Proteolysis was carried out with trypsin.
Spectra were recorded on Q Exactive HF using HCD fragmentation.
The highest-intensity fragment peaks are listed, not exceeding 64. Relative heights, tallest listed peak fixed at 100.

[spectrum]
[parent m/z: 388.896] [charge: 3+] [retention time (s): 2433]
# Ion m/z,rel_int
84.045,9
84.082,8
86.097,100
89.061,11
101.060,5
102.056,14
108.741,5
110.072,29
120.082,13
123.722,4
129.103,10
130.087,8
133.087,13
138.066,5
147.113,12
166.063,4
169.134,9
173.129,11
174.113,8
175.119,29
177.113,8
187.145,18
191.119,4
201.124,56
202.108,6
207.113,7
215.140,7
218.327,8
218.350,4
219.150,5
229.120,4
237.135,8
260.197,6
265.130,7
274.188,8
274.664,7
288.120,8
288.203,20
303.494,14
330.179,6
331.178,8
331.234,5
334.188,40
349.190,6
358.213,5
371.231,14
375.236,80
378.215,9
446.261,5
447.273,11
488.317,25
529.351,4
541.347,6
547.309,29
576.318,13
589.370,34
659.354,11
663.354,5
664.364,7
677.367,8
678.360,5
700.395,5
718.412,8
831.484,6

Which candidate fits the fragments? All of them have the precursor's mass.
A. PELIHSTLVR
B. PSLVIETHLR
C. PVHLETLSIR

Candidate C: PVHLETLSIR.

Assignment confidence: 0.99
Peaks accounted for: 84.045 -> imm E-H2O | 86.097 -> imm L/I | 102.056 -> imm E | 110.072 -> imm H | 169.134 -> a2 | 173.129 -> internal-LS-CO | 175.119 -> y1 | 187.145 -> internal-TL-CO | 201.124 -> internal-LS | 215.140 -> internal-TL | 237.135 -> internal-VH | 288.203 -> y2 | 330.179 -> b6-H2O²⁺ | 334.188 -> b3 | 358.213 -> y3-NH3 | 375.236 -> y3 | 447.273 -> b4 | 488.317 -> y4 | 576.318 -> b5 | 589.370 -> y5 | 659.354 -> b6-H2O | 677.367 -> b6 | 700.395 -> y6-H2O | 718.412 -> y6 | 831.484 -> y7